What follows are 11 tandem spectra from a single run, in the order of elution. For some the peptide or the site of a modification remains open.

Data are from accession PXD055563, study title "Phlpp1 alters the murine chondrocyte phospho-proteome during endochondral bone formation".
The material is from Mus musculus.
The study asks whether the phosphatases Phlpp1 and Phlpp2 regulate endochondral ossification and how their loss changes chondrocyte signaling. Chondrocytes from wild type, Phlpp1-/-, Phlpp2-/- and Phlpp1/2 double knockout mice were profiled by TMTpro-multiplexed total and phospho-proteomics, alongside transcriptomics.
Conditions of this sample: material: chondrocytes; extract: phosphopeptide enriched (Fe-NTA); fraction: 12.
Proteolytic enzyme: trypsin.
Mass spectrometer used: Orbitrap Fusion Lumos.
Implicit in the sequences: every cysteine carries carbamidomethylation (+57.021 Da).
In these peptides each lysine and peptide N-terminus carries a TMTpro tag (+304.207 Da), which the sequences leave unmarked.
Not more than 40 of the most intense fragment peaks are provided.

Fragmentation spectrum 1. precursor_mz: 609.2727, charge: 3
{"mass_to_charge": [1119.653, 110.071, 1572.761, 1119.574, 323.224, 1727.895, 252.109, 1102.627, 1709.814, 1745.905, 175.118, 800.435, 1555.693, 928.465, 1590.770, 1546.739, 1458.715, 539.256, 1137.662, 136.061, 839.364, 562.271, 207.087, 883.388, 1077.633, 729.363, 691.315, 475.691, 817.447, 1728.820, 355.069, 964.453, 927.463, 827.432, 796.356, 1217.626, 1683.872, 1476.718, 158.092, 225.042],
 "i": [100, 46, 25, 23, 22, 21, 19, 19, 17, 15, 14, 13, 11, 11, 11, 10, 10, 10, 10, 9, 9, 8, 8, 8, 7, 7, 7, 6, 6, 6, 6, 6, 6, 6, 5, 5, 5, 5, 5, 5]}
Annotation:
y1	175.118
y5	539.256
y1-NH3	158.092
y8-H3PO4	796.356
y9-H3PO4	883.388
b5-H2O	827.432
Imm-H	110.071
Sequence: HNSTTSSTS(ph)SGGYR
Assignment confidence: less likely, 35%
Competing matches: HNSTTSS(ph)TSSGGYR - less likely, 30%; HNSTTSST(ph)SSGGYR - less likely, 15%

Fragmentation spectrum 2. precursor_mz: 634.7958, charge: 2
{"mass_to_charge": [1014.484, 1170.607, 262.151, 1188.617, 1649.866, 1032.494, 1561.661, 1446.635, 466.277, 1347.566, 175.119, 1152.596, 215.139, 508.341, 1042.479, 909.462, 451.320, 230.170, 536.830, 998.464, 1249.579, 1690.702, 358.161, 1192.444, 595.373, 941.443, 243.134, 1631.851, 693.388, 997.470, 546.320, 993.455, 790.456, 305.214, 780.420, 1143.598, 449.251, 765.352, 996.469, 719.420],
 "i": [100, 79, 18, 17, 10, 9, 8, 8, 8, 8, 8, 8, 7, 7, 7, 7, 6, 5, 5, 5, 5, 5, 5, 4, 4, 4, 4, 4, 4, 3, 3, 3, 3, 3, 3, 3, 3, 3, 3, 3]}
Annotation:
y1	175.119
y2	262.151
y7-H3PO4	765.352
b3-H3PO4	546.320
b4-H3PO4	693.388
b5-H3PO4	780.420
b6-H3PO4	909.462
tag ion	305.214
Sequence: TAS(ph)FSESR
Assignment confidence: about even, 45%
Competing matches: T(ph)ASFSESR - less likely, 25%; TASFS(ph)ESR - less likely, 20%

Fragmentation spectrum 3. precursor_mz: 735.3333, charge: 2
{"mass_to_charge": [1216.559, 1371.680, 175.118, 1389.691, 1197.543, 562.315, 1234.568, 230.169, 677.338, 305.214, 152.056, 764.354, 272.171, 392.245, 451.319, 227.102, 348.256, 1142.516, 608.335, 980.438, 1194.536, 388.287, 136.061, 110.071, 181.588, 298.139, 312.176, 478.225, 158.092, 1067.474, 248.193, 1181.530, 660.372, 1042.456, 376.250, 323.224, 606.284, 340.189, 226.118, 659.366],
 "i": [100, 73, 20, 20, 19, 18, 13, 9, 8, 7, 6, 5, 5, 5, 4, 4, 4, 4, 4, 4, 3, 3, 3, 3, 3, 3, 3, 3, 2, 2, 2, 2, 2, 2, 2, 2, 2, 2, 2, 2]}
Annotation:
y1	175.118
y4	478.225
y5	606.284
y7	764.354
b1	392.245
y1-NH3	158.092
y9-H3PO4	980.438
b3-H3PO4	608.335
tag ion	305.214
Sequence: SFS(ph)ASQSTDR
Assignment confidence: highly likely, 90%
Competing matches: -
Monoisotopic mass: 1468.6520 Da; Bond coverage: 5 of 9

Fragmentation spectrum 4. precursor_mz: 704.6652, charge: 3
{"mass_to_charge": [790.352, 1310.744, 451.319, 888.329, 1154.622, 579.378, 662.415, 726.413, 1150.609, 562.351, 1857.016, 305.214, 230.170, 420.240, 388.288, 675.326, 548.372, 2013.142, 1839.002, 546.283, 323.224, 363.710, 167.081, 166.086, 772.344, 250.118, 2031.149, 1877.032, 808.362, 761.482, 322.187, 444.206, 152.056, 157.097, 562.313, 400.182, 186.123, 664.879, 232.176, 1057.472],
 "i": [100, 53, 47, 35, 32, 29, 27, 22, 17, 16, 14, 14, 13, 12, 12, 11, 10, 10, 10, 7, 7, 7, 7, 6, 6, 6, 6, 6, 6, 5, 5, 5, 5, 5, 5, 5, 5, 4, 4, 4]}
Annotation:
y1	451.319
y2	579.378
y3	726.413
y3++	363.710
b1	420.240
b5	888.329
y2-NH3	562.351
y3-CH4SO	662.415
y4-CH4SO	761.482
b3-H3PO4	546.283
b4-H3PO4	675.326
b5-H3PO4	790.352
int PSTN	400.182
tag ion	305.214
Sequence: DGS(ph)EDPSTNVM(ox)QK
Assignment confidence: almost certain, 99%
Competing matches: -
Monoisotopic mass: 2110.9739 Da; Bond coverage: 5 of 12

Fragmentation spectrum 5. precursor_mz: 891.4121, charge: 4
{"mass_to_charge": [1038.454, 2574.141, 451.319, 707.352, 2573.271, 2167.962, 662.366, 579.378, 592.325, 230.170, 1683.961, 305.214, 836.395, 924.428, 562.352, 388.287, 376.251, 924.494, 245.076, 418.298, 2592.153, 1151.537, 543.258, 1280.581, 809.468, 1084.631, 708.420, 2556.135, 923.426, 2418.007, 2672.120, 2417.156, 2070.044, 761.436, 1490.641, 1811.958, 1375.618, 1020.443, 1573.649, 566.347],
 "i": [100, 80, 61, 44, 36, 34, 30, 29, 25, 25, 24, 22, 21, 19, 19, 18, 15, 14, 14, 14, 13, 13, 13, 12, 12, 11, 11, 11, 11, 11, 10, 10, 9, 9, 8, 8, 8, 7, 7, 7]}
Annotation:
y1	451.319
y2	579.378
y3	708.420
y4	809.468
y5	924.494
b1	376.251
b3	592.325
b4	707.352
b5	836.395
b6	923.426
b7	1038.454
b8	1151.537
b9	1280.581
y2-NH3	562.352
y10-H3PO4	1811.958
y12-H3PO4	2070.044
b7-H2O	1020.443
int ED	245.076
tag ion	305.214
Sequence: ASEDESDLEDEEEKS(ph)QEDTEQK
Assignment confidence: almost certain, 99%
Competing matches: -
Monoisotopic mass: 3561.6189 Da; Bond coverage: 13 of 21

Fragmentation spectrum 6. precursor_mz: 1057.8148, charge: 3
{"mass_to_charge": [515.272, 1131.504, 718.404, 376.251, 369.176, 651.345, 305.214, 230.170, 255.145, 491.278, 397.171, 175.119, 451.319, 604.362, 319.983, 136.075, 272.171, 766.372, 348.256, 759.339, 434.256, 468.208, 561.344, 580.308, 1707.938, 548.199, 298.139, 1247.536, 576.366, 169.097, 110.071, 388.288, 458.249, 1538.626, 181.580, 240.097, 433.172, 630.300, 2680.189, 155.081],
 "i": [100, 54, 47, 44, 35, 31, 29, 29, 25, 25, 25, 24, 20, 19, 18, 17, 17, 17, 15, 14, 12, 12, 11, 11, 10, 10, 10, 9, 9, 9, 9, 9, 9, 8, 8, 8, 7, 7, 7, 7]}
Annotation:
y1	175.119
y2	272.171
y3	458.249
y4	515.272
y5	630.300
y6	759.339
y10	1131.504
y13	1538.626
b1	376.251
b5++	561.344
y2-NH3	255.145
a1	348.256
Imm-Y	136.075
tag ion	305.214
Sequence: APSKESS(ph)EEEYDSGVEEDGWPR
Assignment confidence: about even, 45%
Competing matches: APSKES(ph)SEEEYDSGVEEDGWPR - about even, 40%

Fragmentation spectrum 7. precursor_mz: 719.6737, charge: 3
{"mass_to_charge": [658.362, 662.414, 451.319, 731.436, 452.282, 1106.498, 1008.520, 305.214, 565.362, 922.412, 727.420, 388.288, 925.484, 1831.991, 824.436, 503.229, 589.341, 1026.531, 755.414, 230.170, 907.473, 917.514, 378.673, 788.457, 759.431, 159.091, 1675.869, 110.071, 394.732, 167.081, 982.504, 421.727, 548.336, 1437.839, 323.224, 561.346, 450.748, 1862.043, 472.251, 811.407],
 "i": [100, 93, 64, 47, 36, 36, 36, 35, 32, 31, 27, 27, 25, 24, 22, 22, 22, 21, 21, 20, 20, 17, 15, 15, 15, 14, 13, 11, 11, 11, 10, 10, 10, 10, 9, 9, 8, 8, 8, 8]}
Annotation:
y1	451.319
y2	565.362
y3	662.414
b1	452.282
b2	589.341
b3++	378.673
y2-NH3	548.336
y4-H3PO4	731.436
y4-H2O	811.407
y5-H3PO4	917.514
b3-H3PO4	658.362
b4-H3PO4	755.414
b5-H2O	922.412
b5-H3PO4++	421.727
b6-H3PO4++	472.251
a2	561.346
Imm-H	110.071
Imm-W	159.091
tag ion	305.214
Sequence: FHS(ph)PSTTWS(ph)PNK
Assignment confidence: almost certain, 99%
Competing matches: -
Monoisotopic mass: 2155.9990 Da; Bond coverage: 6 of 11

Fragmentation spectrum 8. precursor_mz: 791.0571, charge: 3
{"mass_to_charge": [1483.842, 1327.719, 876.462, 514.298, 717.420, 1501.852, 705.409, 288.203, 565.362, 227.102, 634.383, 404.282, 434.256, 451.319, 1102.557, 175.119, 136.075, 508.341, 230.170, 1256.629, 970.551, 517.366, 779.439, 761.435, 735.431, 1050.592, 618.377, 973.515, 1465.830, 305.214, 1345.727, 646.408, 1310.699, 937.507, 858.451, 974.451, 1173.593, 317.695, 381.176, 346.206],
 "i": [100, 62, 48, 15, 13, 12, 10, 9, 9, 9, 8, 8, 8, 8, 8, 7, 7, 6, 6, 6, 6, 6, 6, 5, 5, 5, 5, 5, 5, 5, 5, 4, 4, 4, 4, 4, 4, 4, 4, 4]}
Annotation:
y1	451.319
y2	508.341
y3	565.362
b1	404.282
b2	517.366
b3	646.408
b4	761.435
b5	876.462
b6	973.515
b7	1102.557
b8	1173.593
y4-H3PO4	634.383
y4-H3PO4++	317.695
y5-H3PO4	735.431
b5-H2O	858.451
b9-H2O	1256.629
Imm-Y	136.075
tag ion	305.214
Sequence: VLEDDPEATYTTS(ph)GGK
Assignment confidence: highly likely, 85%
Competing matches: VLEDDPEATYTT(ph)SGGK - less likely, 10%
Monoisotopic mass: 2370.1489 Da; Bond coverage: 11 of 15

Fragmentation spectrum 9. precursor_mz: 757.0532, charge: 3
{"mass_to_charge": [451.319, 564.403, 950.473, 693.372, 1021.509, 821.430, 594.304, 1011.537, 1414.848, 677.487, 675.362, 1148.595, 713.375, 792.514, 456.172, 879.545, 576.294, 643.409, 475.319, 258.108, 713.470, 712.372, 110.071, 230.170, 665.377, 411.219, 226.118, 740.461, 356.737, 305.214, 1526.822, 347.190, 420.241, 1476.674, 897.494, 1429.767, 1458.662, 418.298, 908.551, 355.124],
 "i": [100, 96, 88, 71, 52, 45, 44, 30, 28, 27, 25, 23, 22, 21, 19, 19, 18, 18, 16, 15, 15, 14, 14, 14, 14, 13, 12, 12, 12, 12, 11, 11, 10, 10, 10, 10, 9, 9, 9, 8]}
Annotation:
y1	451.319
y2	564.403
y3	677.487
y4	792.514
y5	879.545
b1	420.241
b3	594.304
b4	693.372
b5	821.430
b6	950.473
b7	1021.509
b3-H2O	576.294
b4-H2O	675.362
a4	665.377
int QE	258.108
tag ion	305.214
Sequence: DSSVQEATS(ph)TSDILK
Assignment confidence: more likely than not, 65%
Competing matches: DSSVQEATST(ph)SDILK - less likely, 20%; DSSVQEAT(ph)STSDILK - less likely, 10%

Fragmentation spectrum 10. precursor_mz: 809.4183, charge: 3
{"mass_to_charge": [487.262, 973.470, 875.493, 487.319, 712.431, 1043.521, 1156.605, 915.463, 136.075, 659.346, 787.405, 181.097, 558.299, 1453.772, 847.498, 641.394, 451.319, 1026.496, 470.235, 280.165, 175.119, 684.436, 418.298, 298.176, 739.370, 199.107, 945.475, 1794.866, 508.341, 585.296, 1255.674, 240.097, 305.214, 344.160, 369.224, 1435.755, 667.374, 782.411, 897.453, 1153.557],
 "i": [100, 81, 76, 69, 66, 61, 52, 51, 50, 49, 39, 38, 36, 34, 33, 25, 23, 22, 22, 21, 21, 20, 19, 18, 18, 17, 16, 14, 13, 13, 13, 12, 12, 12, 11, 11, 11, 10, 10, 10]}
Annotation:
y1	175.119
y4	487.262
y5	558.299
y6	659.346
y7	787.405
y8	915.463
y9	1043.521
y10	1156.605
y11	1255.674
y13	1453.772
b1	418.298
b2	585.296
b4	739.370
b6	973.470
y4-NH3	470.235
y8-H2O	897.453
y9-NH3	1026.496
y13-H2O	1435.755
b2-H3PO4	487.319
b4-H3PO4	641.394
b5-H3PO4	712.431
b6-H3PO4	875.493
b8-H2O	1153.557
a6	945.475
int PT-H2O	181.097
int PT	199.107
int PTV-H2O	280.165
int PTV	298.176
int PTVIQQ	667.374
Imm-Y	136.075
tag ion	305.214
Sequence: LS(ph)PGAYPTVIQQQTAPSQR
Assignment confidence: almost certain, 99%
Competing matches: -
Monoisotopic mass: 2425.2327 Da; Bond coverage: 13 of 18

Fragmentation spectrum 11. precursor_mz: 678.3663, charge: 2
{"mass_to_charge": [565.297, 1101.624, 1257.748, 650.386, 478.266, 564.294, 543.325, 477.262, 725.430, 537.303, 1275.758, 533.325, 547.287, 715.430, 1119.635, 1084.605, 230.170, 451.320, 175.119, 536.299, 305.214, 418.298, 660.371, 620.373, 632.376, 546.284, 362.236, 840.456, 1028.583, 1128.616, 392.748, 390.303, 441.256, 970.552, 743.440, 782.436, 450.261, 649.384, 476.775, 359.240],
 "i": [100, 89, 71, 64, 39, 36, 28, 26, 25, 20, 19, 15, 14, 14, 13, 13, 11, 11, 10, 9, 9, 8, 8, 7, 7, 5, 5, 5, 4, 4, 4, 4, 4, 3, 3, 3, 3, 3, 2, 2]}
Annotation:
y1	175.119
y3	359.240
y5	543.325
b1	418.298
b2	533.325
y7-H3PO4	725.430
y8-H3PO4	840.456
b4-H3PO4	715.430
b7-H3PO4	970.552
a1	390.303
tag ion	305.214
Sequence: IDIS(ph)PSALR
Assignment confidence: almost certain, 99%
Competing matches: -
Monoisotopic mass: 1354.7182 Da; Bond coverage: 5 of 8